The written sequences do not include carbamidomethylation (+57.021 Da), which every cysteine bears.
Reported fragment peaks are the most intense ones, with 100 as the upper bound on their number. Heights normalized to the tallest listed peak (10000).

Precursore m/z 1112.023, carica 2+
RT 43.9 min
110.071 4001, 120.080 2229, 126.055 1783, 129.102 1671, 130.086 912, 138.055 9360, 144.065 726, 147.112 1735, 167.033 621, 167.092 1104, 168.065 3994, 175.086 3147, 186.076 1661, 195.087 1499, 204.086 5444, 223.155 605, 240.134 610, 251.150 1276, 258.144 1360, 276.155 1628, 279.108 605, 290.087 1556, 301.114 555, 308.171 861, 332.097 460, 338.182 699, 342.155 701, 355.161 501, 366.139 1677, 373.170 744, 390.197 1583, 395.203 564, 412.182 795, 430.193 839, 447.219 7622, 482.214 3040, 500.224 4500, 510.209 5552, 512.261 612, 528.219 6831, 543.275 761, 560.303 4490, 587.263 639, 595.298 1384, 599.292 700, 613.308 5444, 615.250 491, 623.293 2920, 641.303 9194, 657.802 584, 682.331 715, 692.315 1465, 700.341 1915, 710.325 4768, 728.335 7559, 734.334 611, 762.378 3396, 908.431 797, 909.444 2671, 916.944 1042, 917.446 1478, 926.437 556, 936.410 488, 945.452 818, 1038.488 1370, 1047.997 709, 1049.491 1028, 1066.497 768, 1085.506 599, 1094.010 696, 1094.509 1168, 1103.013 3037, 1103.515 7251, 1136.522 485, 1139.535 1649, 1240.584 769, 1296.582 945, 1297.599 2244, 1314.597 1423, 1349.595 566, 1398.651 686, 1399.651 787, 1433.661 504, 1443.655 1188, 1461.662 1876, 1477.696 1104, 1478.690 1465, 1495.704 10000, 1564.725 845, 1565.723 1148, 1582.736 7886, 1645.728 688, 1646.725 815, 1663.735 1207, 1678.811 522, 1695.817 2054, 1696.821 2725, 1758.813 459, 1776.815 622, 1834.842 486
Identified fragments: [(147.11, "y1 +K"), (276.16, "y2 +E"), (390.20, "y3 +N"), (447.22, "y4 +G"), (560.30, "y5 +L"), (762.38, "y6 +W[Oxidation]"), (909.44, "y7 +F"), (1038.49, "y8 +E"), (1139.54, "y9 +T"), (1240.58, "y10 +T"), (1297.60, "y11 +G"), (1398.65, "y12 +T"), (1495.70, "y13 +P"), (1582.74, "y14 +S"), (1695.82, "y15 +L"), (916.94, "y16++ +H"), (945.45, "y17++ +G"), (528.22, "b5"), (641.30, "b6 +L"), (728.34, "b7 +S"), (926.44, "b9 +PT"), (1314.60, "b13"), (657.80, "b13++"), (1461.66, "b14 +F"), (1663.74, "b15 +W[Oxidation]"), (1776.82, "b16 +L"), (129.10, "y1-H2O"), (130.09, "y1-NH3"), (258.14, "y2-H2O"), (373.17, "y3-NH3"), (430.19, "y4-NH3"), (543.28, "y5-NH3"), (1477.70, "y13-H2O"), (1478.69, "y13-NH3"), (1564.73, "y14-H2O"), (1565.72, "y14-NH3"), (510.21, "b5-H2O"), (623.29, "b6-H2O"), (710.33, "b7-H2O"), (908.43, "b9-H2O"), (1066.50, "b11-H2O"), (1296.58, "b13-H2O"), (1443.66, "b14-H2O"), (1645.73, "b15-H2O"), (1758.81, "b16-H2O"), (500.22, "a5"), (613.31, "a6"), (700.34, "a7"), (1433.66, "a14"), (1103.01, "precursor-H2O++"), (1103.52, "precursor-NH3++"), (167.09, "int. GH-CO"), (195.09, "int. GH"), (223.16, "int. HL-CO"), (251.15, "int. HL"), (301.11, "int. GNE"), (308.17, "int. GHL"), (338.18, "int. HLS"), (342.16, "int. FGH"), (395.20, "int. GHLS"), (587.26, "int. PTGTTE"), (110.07, "H immonium"), (120.08, "F immonium"), (917.45, "y16++ M+1"), (1399.65, "y12 M+1"), (1646.73, "b15-H2O M+1"), (1696.82, "y15 M+1")]
Candidate sequences:
#1 EGFGHLSPTGTTEFW[Oxidation]LGNEK (highly likely)
PTMs: oxidation on W15
Theoretical neutral mass: 2222.0280 Da
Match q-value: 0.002
Organism: Mus musculus

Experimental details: The sample originates from Mus musculus. Aged female mice were fed a high-fat diet with angiotensin II infusion to model HFpEF, then treated with semaglutide, vehicle or pair feeding, and compared with chow controls. Left ventricle and plasma proteomes were measured. Conditions of this sample: material: blood plasma. Proteins were proteolysed with trypsin. Fragmentation mode: HCD.